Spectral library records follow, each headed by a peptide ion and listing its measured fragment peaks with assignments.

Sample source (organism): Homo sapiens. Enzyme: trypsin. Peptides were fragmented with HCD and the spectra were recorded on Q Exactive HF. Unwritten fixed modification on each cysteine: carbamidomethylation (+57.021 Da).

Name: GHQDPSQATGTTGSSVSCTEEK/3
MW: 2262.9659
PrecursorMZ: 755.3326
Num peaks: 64
110.071 9 Imm-H
129.102 17 y1-H2O
136.076 8
147.113 12 y1
175.119 59
178.061 9
185.092 13 int. PS
188.963 13
195.088 34 b2
217.744 15
217.766 13
224.103 8
242.114 15
276.155 12 y2
303.263 9
313.153 9 int. PSQ
323.146 8 b3
371.154 9
384.189 15 int. PSQA
385.195 26
411.181 12 b8²⁺
418.209 57
438.175 26 b4
441.213 10
452.701 12 b9-H2O²⁺
461.706 10 b9²⁺
481.209 16 b10-H2O²⁺
506.249 12 y4
528.243 11
531.734 12 b11-H2O²⁺
563.327 16
581.264 11
582.258 13 b12-H2O²⁺
597.834 14
601.766 8
622.259 8 b6
658.378 22
666.278 18 y5
698.322 34
705.873 60
711.358 8
712.343 36
714.336 9
720.310 8
727.346 100
737.342 33
738.317 45
750.320 18 b7
751.340 11
753.312 70 y6
821.357 29 b8
852.370 27 y7
921.435 12
922.412 23 b9
932.438 8
939.409 27 y8
979.417 13 b10
1026.436 25 y9
1062.454 13 b11-H2O
1065.450 9 y10-H2O
1080.470 10 b11
1083.463 77 y10
1184.504 25 y11
1342.559 9 y13
Estimated probability: 99%

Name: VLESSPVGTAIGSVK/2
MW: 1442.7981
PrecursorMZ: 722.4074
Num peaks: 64
101.071 8
102.055 8 Imm-E
110.072 25
120.081 16
129.102 29 y1-H2O
130.087 10 y1-NH3
133.043 8
136.076 26
147.113 21 y1
155.081 6
157.097 7 int. VG
169.097 7
169.133 8 int. PV-CO
173.129 7
175.119 33
185.165 83 a2
197.128 8 int. PV
201.124 13
204.134 8
213.160 70 b2
215.139 14 int. LE-CO
228.134 7
243.133 17 int. LE
253.093 9
256.129 9
258.145 7 int. VGT
259.141 7
286.103 6
303.293 6
334.140 15
342.204 15 b3
371.175 21
385.172 6
389.252 12
390.235 17 y4
416.224 10
464.777 17 y10²⁺
478.278 7
503.319 12 y5
572.300 9
574.357 7 y6
576.259 8
647.293 12
695.356 7
704.364 9
705.357 14
713.300 10
732.426 35 y8
794.356 12
795.360 15
831.497 7 y9
844.450 7
883.924 8
911.500 15
928.547 100 y10
957.437 8
958.427 15
987.522 11
1015.580 23 y11
1071.468 10
1072.466 22
1102.610 37 y12
1185.550 11
1231.649 28 y13
Estimated probability: 99%

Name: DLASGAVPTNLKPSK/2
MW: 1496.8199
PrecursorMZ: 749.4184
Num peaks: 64
129.102 37 y1-H2O
147.113 13 y1
201.123 49 a2
216.098 15 int. TN
216.783 7
217.081 8
228.134 5 int. NL
229.118 55 b2
240.134 20
244.092 8
258.144 9
276.156 7
287.135 10 int. ASGA
295.140 5 int. PTN-H2O
300.155 22 b3
311.172 5 int. TNL-H2O
313.150 13 int. PTN
315.166 8 int. SGAV
329.183 9 int. TNL
331.128 7
331.198 28 y3
384.149 6
386.203 5
387.188 5 b4
398.240 5
426.242 18
428.173 11
442.763 7 y8²⁺
444.207 5 b5
459.292 9 y4
487.249 8 a6
497.236 11 b6-H2O
499.248 5
515.246 31 b6
527.244 11
554.330 31 int. PTNLK
596.302 6 b7-H2O
600.338 12
609.257 6
614.312 10 b7
635.370 5
721.412 7
722.404 6
740.350 6
812.928 11
861.452 19
877.506 7
878.505 13
884.520 100 y8
896.404 11
931.503 5
983.588 22 y9
992.523 7
993.527 15
1045.540 7
1054.625 8 y10
1082.486 6
1106.611 8
1111.651 19 y11
1116.587 5
1169.513 11
1198.677 18 y12
1240.553 11
1269.722 7 y13
Estimated probability: 99%